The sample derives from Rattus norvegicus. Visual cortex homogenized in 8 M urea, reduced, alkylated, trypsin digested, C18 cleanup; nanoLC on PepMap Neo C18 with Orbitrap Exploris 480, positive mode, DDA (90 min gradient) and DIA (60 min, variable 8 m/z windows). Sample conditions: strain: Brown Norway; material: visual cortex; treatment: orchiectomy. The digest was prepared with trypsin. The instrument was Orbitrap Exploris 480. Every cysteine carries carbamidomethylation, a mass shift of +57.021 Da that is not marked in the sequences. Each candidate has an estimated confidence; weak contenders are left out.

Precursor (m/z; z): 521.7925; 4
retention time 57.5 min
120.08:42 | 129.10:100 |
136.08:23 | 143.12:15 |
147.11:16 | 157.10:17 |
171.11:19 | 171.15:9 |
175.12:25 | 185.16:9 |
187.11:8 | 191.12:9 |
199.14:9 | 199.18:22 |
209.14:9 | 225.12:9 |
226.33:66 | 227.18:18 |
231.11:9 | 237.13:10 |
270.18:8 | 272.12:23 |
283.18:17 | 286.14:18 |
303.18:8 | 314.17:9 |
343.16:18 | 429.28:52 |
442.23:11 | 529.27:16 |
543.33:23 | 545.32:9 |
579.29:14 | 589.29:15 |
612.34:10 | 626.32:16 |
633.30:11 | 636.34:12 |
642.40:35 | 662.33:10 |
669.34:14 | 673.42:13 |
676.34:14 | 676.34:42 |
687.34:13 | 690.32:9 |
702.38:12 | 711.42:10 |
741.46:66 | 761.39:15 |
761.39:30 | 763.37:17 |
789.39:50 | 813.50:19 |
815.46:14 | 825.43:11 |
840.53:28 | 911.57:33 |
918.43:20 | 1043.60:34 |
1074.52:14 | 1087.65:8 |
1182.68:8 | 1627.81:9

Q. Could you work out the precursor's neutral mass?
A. Neutral mass = 4 × (m/z − 1.00728) = 2083.141 Da.

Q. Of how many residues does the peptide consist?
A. Peptide length = 20 residues.

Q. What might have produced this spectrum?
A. GVDRTPYLGDVAVVVNPGKK - 0.99

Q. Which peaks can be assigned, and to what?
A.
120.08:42 [unassigned] | 129.10:100 [a2] |
136.08:23 [imm. Y] | 143.12:15 [internal-LG-CO] |
147.11:16 [y1] | 157.10:17 [b2] |
171.11:19 [internal-LG] | 171.15:9 [internal-VV-CO] |
175.12:25 [unassigned] | 185.16:9 [unassigned] |
187.11:8 [unassigned] | 191.12:9 [unassigned] |
199.14:9 [internal-VV] | 199.18:22 [unassigned] |
209.14:9 [unassigned] | 225.12:9 [unassigned] |
226.33:66 [unassigned] | 227.18:18 [unassigned] |
231.11:9 [unassigned] | 237.13:10 [unassigned] |
270.18:8 [internal-VAV] | 272.12:23 [b3] |
283.18:17 [internal-PGK] | 286.14:18 [internal-LGD] |
303.18:8 [unassigned] | 314.17:9 [unassigned] |
343.16:18 [internal-GDVA] | 429.28:52 [y4] |
442.23:11 [unassigned] | 529.27:16 [b5] |
543.33:23 [y5] | 545.32:9 [unassigned] |
579.29:14 [unassigned] | 589.29:15 [unassigned] |
612.34:10 [unassigned] | 626.32:16 [b6] |
633.30:11 [unassigned] | 636.34:12 [unassigned] |
642.40:35 [y6] | 662.33:10 [unassigned] |
669.34:14 [unassigned] | 673.42:13 [unassigned] |
676.34:14 [unassigned] | 676.34:42 [unassigned] |
687.34:13 [unassigned] | 690.32:9 [unassigned] |
702.38:12 [unassigned] | 711.42:10 [unassigned] |
741.46:66 [y7] | 761.39:15 [unassigned] |
761.39:30 [a7] | 763.37:17 [unassigned] |
789.39:50 [b7] | 813.50:19 [unassigned] |
815.46:14 [unassigned] | 825.43:11 [unassigned] |
840.53:28 [y8] | 911.57:33 [y9] |
918.43:20 [unassigned] | 1043.60:34 [unassigned] |
1074.52:14 [b10] | 1087.65:8 [unassigned] |
1182.68:8 [y12] | 1627.81:9 [unassigned]

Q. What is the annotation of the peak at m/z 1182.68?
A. The signal at m/z 1182.68 is annotated y12: the last 12 residues (GDVAVVVNPGKK), charge 1+.